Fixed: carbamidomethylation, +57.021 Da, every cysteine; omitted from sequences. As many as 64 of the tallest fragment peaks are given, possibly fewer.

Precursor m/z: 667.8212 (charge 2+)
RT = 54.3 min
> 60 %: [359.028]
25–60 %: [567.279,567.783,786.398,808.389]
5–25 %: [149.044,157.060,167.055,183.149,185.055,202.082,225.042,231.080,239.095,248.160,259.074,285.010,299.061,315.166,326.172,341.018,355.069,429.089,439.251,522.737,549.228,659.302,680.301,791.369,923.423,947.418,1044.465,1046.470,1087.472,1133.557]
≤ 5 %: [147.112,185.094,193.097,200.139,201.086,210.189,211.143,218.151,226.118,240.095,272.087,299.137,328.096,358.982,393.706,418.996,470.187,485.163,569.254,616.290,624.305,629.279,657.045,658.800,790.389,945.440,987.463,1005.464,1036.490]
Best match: SNPIDPNNVNTK and a sodium ion in place of a proton (+21.982 Da), position not fixed by the fragments
Assignment confidence: strong
Neutral mass: 1333.628 Da
Matched peaks:
  147.11 y1
  185.06 b2-NH3
  202.08 b2
  248.16 y2
  299.14 b3
  315.17 int(VNT)
  393.71 y7++
  549.23 b5
  567.28 y10++
  567.78 y10++ isotope
  624.31 y11++
  659.30 p-NH3++
  786.40 y7
  923.42 y8
  1036.49 y9
  1087.47 b10
  1133.56 y10

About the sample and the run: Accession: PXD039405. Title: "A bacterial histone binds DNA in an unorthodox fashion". Conditions of this sample: organism: Bdellovibrio bacteriovorus; material: cells; extract: whole cell extract; method: Q Exactive, HCD, 120 min gradient. Proteins were subjected to digestion with trypsin. Frag. method: HCD.